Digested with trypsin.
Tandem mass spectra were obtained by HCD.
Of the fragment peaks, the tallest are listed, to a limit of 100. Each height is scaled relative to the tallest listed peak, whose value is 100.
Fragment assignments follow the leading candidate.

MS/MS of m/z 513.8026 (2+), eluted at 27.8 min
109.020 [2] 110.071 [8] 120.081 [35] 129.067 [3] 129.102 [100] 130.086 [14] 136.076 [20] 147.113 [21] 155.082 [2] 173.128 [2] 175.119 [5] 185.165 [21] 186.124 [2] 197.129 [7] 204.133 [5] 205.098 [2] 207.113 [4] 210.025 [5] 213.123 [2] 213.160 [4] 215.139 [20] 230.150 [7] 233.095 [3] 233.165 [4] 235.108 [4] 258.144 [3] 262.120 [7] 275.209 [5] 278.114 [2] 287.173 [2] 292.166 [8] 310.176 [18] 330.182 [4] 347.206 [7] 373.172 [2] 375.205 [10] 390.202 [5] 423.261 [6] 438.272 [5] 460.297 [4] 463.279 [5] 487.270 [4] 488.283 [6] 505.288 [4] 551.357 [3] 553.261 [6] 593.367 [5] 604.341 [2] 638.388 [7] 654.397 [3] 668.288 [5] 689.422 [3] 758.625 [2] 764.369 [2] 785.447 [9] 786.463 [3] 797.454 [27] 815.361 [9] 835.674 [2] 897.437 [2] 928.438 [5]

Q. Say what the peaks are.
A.
120.081: immonium F
129.102: y1-H2O
130.086: y1-NH3
136.076: immonium Y
147.113: y1
213.123: b2-NH3
230.150: b2
262.120: GFG internal
287.173: b3
292.166: y2-H2O
310.176: y2
375.205: GFGL internal
423.261: y3
463.279: y8++
505.288: parent-NH3++
593.367: y5
604.341: b6
797.454: y7

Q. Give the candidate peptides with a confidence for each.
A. TKGFGLIYK (prob. 99%)

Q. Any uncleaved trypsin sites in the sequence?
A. 1 missed: after K2.

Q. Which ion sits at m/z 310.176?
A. For m/z 310.176, the assignment is y2: the last 2 residues (YK), charge 1+.